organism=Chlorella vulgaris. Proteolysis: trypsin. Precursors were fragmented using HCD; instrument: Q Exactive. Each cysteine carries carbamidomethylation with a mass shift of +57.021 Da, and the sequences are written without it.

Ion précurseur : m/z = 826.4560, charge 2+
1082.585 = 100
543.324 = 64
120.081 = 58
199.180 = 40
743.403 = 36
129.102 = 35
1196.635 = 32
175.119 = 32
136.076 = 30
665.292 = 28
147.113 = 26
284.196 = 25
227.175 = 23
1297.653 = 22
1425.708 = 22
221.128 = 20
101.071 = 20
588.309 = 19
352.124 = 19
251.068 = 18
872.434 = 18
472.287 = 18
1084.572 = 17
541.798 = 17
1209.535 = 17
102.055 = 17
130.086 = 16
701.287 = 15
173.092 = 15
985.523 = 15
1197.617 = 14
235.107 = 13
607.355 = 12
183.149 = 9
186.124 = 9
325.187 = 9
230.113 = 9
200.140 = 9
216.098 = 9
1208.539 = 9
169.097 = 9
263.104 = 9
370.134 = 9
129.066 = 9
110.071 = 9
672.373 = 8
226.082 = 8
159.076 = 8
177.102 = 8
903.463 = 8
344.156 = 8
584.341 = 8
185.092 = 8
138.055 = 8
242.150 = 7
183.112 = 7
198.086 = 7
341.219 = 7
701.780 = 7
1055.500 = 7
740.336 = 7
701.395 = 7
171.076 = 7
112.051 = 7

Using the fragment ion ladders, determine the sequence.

Charge 2+ and m/z 826.4560 put the neutral mass of the precursor at 1650.897 Da.

In the y series, reading runs from the C-terminus and begins at water plus a proton (19.018):
y1 175.119: +156.101 = R
y(n) 543.324: +368.205 = an unread stretch
y(n) 672.373: +129.049 = E
y(n) 743.403: +71.030 = A
y(n) 872.434: +129.031 = E
y(n) 985.523: +113.089 = L/I
y(n) 1082.585: +97.062 = P
y(n) 1196.635: +114.050 = N
What is left from the last y ion to MH+: 455.27 = an unread stretch

Series: b; read from: N-terminus; start: a proton (1.007):
b2 227.175: +226.168 = tentatively L/I + L/I
b3 284.196: +57.021 = G

From b 284.196, y 1196.635 and the neutral mass: 172.08 = a mass that would fit A + T

Partial sequence: [226.168 Da]G[172.08 Da]NPLEAE[368.205 Da]R. Any L could be I.

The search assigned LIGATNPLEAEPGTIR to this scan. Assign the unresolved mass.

LI accounts for the 226.168 gap (calc. 226.168).
AT accounts for the 172.08 gap (calc. 172.085).
PGTI accounts for the 368.205 gap (calc. 368.206).
Total: 1650.894 Da calculated, 1650.897 Da from the precursor.

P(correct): 99%
Fragment annotation:
| m/z | ion |
|---|---|
| 175.12 | y1 |
| 543.32 | y5 |
| 672.37 | y6 |
| 743.40 | y7 |
| 872.43 | y8 |
| 985.52 | y9 |
| 1082.59 | y10 |
| 541.80 | y10^2 |
| 1196.64 | y11 |
| 1297.65 | y12 |
| 1425.71 | y14 |
| 227.18 | b2 |
| 284.20 | b3 |
| 199.18 | a2 |
| 101.07 | int GA-28 |
| 129.07 | int GA |
| 159.08 | int GT |
| 173.09 | int AT |
| 198.09 | int TN-18 |
| 216.10 | int TN |
| 230.11 | int GAT |
| 242.15 | int IGA |
| 325.19 | int NPL |
| 344.16 | int GATN |
| 102.06 | Imm-E |